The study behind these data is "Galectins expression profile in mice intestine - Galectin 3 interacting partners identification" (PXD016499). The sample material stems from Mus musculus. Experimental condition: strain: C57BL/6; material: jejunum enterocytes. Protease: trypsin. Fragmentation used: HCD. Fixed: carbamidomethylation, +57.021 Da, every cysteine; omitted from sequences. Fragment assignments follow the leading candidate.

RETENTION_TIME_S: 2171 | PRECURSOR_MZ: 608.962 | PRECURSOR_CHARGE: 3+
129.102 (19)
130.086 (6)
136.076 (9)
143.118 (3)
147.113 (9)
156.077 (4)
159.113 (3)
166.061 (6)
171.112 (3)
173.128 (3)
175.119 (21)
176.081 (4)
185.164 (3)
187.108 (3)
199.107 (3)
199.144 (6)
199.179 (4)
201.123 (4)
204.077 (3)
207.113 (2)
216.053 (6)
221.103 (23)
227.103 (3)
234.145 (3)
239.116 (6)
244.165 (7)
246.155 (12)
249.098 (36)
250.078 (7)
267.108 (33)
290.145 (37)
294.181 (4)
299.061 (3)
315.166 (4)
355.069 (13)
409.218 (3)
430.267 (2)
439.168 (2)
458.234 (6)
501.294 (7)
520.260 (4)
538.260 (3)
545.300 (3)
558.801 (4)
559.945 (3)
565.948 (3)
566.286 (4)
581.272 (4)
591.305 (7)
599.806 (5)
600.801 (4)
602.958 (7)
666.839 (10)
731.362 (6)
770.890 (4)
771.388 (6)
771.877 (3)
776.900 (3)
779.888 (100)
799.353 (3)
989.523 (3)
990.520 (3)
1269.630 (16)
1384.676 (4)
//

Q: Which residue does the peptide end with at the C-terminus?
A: Arginine [R].

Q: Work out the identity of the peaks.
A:
175.119	y1
290.145	y2
501.294	y8^2
558.801	y9^2
666.839	y11^2
731.362	y12^2
779.888	y13^2
520.260	y13^3
565.948	y14^3
267.108	b2
770.890	y13-18^2
249.098	b2-18
239.116	a2
602.958	prec-18^3
199.107	PE-28 internal
227.103	PE internal
566.286	y14^3 13C
771.388	y13-18^2 13C

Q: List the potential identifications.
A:
#1 EHPESEDRTLIIDDR	99%